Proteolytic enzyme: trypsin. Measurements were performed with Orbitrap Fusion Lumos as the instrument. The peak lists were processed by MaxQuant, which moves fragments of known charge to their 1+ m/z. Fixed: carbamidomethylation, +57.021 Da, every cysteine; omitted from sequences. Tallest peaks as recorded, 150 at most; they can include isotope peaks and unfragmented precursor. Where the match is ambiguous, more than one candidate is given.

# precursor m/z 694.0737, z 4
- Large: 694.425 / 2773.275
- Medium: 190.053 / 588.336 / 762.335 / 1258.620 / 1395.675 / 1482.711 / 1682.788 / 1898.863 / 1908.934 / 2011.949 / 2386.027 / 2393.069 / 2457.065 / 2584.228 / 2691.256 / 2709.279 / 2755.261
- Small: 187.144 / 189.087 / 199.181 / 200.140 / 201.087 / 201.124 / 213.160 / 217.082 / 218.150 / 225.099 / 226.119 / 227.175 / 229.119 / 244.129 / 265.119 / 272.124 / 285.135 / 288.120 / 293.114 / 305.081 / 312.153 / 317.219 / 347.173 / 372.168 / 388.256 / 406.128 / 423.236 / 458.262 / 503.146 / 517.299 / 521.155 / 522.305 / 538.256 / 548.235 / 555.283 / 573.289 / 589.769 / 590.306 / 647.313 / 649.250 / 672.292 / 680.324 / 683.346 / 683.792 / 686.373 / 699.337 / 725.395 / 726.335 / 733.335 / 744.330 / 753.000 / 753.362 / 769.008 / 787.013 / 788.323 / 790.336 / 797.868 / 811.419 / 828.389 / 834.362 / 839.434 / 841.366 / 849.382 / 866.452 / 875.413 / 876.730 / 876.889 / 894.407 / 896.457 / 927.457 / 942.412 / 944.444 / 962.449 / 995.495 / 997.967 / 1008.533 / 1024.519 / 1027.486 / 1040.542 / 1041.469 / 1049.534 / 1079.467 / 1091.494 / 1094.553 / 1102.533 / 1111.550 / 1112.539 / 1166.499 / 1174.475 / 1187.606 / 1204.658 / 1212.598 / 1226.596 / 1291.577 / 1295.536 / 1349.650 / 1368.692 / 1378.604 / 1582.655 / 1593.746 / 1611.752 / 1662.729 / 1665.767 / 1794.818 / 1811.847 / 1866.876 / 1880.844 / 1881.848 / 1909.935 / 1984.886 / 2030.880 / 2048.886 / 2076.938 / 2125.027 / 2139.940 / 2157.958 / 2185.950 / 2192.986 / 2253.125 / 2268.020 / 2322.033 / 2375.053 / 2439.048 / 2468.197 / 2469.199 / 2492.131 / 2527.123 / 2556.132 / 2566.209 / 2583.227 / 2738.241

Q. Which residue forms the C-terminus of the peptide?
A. It is lysine (K).

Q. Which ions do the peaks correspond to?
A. 218.150 -> y2 | 317.219 -> y3 | 388.256 -> y4 | 517.299 -> y5 | 588.336 -> y6 | 725.395 -> y7 | 839.434 -> y8 | 896.457 -> y9 | 1024.519 -> y10 | 1111.550 -> y11 | 1258.620 -> y12 | 1395.675 -> y13 | 1482.711 -> y14 | 1611.752 -> y15 | 1682.788 -> y16 | 1811.847 -> y17 | 1898.863 -> y18 | 2011.949 -> y19 | 2125.027 -> y20 | 2253.125 -> y21 | 2584.228 -> y24 | 190.053 -> b1 | 305.081 -> b2 | 406.128 -> b3 | 521.155 -> b4 | 649.250 -> b5 | 762.335 -> b6 | 875.413 -> b7 | 962.449 -> b8 | 1091.494 -> b9 | 1291.577 -> b11 | 1378.604 -> b12 | 1662.729 -> b14 | 2048.886 -> b18 | 2185.950 -> b19 | 753.000 -> b20+++ | 2386.027 -> b21 | 2457.065 -> b22 | 2556.132 -> b23 | 200.140 -> y2-H2O | 201.124 -> y2-NH3 | 1593.746 -> y15-H2O | 797.868 -> y15-NH3++ | 1665.767 -> y16-NH3 | 1794.818 -> y17-NH3 | 1880.844 -> y18-H2O | 997.967 -> y19-NH3++ | 1226.596 -> y23-NH3++ | 2566.209 -> y24-H2O | 503.146 -> b4-H2O | 744.330 -> b6-H2O | 811.419 -> b7-CH4SO | 944.444 -> b8-H2O | 1984.886 -> b18-CH4SO | 2030.880 -> b18-H2O | 2192.986 -> b20-CH4SO | 2322.033 -> b21-CH4SO | 2393.069 -> b22-CH4SO | 2439.048 -> b22-H2O | 2492.131 -> b23-CH4SO | 2157.958 -> a19 | 2773.275 -> prec | 189.087 -> DT-CO internal | 199.181 -> LI-CO internal | 201.087 -> EA internal | 217.082 -> DT internal | 225.099 -> SH internal | 227.175 -> LI internal | 244.129 -> DK internal | 272.124 -> AEA internal | 285.135 -> HF internal | 288.120 -> SEA internal | 372.168 -> SHF internal | 458.262 -> TDKL internal | 1881.848 -> y18-H2O iso1

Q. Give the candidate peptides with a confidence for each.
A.
- [Acetyl]-M[Oxidation]DTDKLISEAESHFSQGNHAEAVAK, 99%

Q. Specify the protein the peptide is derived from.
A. [PIN+] prion protein RNQ1 (RNQ1, P25367), residues 1 to 25.

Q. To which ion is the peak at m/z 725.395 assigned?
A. For m/z 725.395, the assignment is y7: the last 7 residues (HAEAVAK), charge 1+.

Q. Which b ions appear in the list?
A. b1, b2, b3, b4, b5, b6, b7, b8, b9, b11, b12, b14, b18, b19, b20, b21, b22 and b23.